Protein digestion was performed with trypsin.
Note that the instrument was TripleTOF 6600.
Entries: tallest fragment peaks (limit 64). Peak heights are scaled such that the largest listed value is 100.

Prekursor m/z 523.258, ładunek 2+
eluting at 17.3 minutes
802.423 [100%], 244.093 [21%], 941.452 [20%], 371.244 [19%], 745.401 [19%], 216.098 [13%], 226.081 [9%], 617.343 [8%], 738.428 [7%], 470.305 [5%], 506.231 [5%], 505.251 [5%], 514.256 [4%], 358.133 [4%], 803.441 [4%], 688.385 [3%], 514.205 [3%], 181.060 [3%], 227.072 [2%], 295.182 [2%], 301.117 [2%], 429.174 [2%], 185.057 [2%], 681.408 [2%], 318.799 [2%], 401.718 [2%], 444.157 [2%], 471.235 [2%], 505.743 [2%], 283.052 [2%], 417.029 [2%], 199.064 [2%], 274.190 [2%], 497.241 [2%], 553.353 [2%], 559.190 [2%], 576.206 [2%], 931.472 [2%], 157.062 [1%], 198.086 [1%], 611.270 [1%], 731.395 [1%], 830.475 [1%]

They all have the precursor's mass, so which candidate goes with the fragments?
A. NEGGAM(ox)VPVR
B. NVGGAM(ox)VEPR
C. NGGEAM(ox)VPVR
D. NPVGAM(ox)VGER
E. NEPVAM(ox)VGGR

The answer is NEGGAM(ox)VPVR, option A.

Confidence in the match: confident, 99%
Labelled peaks: 216.098 (a2), 226.081 (b2-H2O), 244.093 (b2), 274.190 (y2), 301.117 (b3), 358.133 (b4), 371.244 (y3), 401.718 (y8 2+), 429.174 (b5), 470.305 (y4), 514.256 (precursor-H2O 2+), 559.190 (b6-NH3), 576.206 (b6), 617.343 (y5), 681.408 (y7-CH4SO), 688.385 (y6), 738.428 (y8-CH4SO), 745.401 (y7), 802.423 (y8), 931.472 (y9)